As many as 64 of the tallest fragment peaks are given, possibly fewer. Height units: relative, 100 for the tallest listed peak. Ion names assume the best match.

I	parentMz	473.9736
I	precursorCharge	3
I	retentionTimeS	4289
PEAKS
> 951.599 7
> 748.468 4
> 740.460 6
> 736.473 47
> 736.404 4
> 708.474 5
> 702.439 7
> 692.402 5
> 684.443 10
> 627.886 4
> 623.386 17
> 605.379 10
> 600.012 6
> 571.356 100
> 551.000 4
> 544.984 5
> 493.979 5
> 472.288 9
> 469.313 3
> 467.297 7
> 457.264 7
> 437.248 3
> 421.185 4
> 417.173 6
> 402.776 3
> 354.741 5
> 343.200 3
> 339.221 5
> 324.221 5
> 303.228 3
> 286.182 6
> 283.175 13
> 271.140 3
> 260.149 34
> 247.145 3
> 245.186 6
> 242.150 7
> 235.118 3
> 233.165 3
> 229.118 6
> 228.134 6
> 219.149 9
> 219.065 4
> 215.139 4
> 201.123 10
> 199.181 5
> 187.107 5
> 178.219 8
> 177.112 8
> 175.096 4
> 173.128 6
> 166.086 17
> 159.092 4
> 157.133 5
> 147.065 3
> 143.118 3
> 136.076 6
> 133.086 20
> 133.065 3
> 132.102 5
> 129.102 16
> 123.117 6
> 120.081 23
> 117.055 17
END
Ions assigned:
mz,ion
571.356,y(5)
286.182,y(5)²⁺
684.443,y(6)
951.599,y(9)
469.313,b(5)
623.386,b(7)
736.473,b(8)
187.107,y(2)-H2O
467.297,y(9)-H2O²⁺
605.379,b(7)-H2O
129.102,a(2)
708.474,a(8)
Putative peptide: VGLKAPGIIPRISV
How sure: high, 90%
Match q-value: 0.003 | From protein: ATP synthase F(1) complex subunit alpha, mitochondrial (ATP5F1A, P25705) | Taxon: Homo sapiens | Stretches of unproven order: V1-A5, P6-G7, P10-V14

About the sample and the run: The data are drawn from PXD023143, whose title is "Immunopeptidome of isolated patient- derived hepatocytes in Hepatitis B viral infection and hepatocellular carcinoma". The sample was prepared from Homo sapiens. Recorded for this sample: extract: HLA-I bound peptides (immunoprecipitation). Measurement was carried out with no protease digestion. Fragment spectra were generated by HCD and measured on Orbitrap Fusion Lumos.